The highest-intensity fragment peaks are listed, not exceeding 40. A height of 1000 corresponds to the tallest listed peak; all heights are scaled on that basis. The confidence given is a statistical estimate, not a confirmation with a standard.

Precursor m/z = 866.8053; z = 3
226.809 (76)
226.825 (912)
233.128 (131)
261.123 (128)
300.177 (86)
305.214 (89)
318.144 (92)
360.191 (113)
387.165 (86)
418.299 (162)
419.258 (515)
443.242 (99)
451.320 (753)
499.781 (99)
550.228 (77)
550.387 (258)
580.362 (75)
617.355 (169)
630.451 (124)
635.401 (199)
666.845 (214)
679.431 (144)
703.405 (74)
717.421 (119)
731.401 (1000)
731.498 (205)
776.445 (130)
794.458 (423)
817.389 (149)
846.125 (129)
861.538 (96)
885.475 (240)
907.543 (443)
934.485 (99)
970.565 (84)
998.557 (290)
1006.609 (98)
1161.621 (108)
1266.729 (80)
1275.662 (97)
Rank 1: [TMTpro]-NPTNPGLYNGPYVIS[Formyl]EVK[TMTpro]
ID confidence: fairly confident
Theoretical neutral mass: 2597.3986 Da; Intensity explained: 64%; Backbone bonds with an ion: 14 of 17; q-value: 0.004; Order not shown by the fragments: P2-T3, P5-G6, P11-Y12
What each peak is:
233.13  internal PY-CO
261.12  internal PY
305.21  whole tag
318.14  internal GPY
360.19  internal PYV
419.26  b1+
451.32  y1+
550.39  y2+
617.36  b3+
679.43  y3+
703.41  a4+
731.40  b4+
776.45  y4-H2O+
794.46  y4+
885.48  b6+
907.54  y5+
970.57  a7+
998.56  b7+
1006.61  y6+
1161.62  b8+
1266.73  y8+
1275.66  b9+

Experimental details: The protease used was trypsin. Spectra from Orbitrap Fusion Lumos.